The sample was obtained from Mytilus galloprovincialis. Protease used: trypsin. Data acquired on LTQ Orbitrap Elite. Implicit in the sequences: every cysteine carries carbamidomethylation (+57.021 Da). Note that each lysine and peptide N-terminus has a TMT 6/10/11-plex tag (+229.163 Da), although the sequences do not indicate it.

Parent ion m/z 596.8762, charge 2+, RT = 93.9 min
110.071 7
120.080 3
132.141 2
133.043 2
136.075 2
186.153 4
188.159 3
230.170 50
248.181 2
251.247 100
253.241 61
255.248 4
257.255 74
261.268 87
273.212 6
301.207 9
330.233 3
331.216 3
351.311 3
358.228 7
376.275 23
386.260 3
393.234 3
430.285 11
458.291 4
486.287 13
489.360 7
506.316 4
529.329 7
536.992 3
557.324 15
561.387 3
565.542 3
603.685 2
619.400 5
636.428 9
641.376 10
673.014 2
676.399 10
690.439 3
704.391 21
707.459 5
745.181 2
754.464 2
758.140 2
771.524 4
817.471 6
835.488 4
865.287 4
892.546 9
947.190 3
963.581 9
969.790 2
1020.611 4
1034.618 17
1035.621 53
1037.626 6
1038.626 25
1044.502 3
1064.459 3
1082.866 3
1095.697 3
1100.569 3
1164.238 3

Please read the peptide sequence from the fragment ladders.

The precursor at m/z 596.8762, charge 2+, has a neutral mass of 1191.738 Da.

From the C-terminus, the y series, with water plus one proton (19.018) as its origin:
y1 376.275: +357.257 = K(+229.16)
y2 489.360: +113.085 = L/I
y3 636.428: +147.068 = F
y4 707.459: +71.031 = A
y6 892.546: +185.087 = a gap consistent with A + N, or G + Q
Gap between the last y ion and the whole peptide (MH+): 300.20 = A with the terminal +229.16

Start at 1.007 (a proton) and follow the b series from the N-terminus:
b1 301.207: +300.200 = A with the terminal +229.16
b2 358.228: +57.021 = G
b3 486.287: +128.059 = Q
b4 557.324: +71.037 = A
b5 704.391: +147.067 = F
b6 817.471: +113.080 = L/I
Beyond the last b ion, up to the whole peptide (MH+, less water): 357.26 = K(+229.16)

We match the spectrum to AGQAFLK, calculated mass 1191.738 Da. These steps cannot tell L from I.

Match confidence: firm, 99%
Annotated peaks: 376.275 -> y1, 489.360 -> y2, 636.428 -> y3, 707.459 -> y4, 892.546 -> y6, 301.207 -> b1, 358.228 -> b2, 486.287 -> b3, 557.324 -> b4, 704.391 -> b5, 817.471 -> b6, 619.400 -> y3-17, 690.439 -> y4-17, 273.212 -> a1, 330.233 -> a2, 458.291 -> a3, 529.329 -> a4, 676.399 -> a5, 120.080 -> immonium F, 230.170 -> tag ion